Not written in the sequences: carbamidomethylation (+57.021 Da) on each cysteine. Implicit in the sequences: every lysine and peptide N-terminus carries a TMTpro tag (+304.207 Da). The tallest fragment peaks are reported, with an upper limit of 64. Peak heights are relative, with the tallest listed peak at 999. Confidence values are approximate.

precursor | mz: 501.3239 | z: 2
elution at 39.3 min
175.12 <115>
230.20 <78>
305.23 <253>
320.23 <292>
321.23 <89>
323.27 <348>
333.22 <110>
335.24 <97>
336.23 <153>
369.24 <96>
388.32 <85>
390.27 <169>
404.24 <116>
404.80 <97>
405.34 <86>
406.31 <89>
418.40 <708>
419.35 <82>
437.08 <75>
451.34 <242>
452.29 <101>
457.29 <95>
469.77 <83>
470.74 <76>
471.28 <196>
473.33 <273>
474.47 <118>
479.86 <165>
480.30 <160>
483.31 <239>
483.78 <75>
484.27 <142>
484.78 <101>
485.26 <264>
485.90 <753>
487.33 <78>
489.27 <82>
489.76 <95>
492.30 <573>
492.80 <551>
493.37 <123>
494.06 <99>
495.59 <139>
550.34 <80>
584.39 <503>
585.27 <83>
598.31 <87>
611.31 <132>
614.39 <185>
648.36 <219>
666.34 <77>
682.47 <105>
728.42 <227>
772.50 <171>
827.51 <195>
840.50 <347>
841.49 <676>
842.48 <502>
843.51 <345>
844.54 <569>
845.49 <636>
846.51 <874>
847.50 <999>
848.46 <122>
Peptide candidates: {"LVPAAAR": "75%", "LAGPLAR": "10%"}
The evidence is split between these peptides.
Fragment matches (top candidate): [(175.12, "y1"), (388.32, "y4"), (390.27, "a1"), (418.40, "b1"), (419.35, "b1 M+1"), (485.26, "y5"), (489.27, "a2"), (492.30, "prec-H2O++"), (584.39, "y6"), (585.27, "y6 M+1"), (614.39, "b3"), (827.51, "b6")]

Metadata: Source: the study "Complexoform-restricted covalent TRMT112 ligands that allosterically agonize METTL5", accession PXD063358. This sample is of Homo sapiens origin. Proteolysis: trypsin. Fragmentation technique: CID. Expect fragment mass errors of up to 0.5 m/z.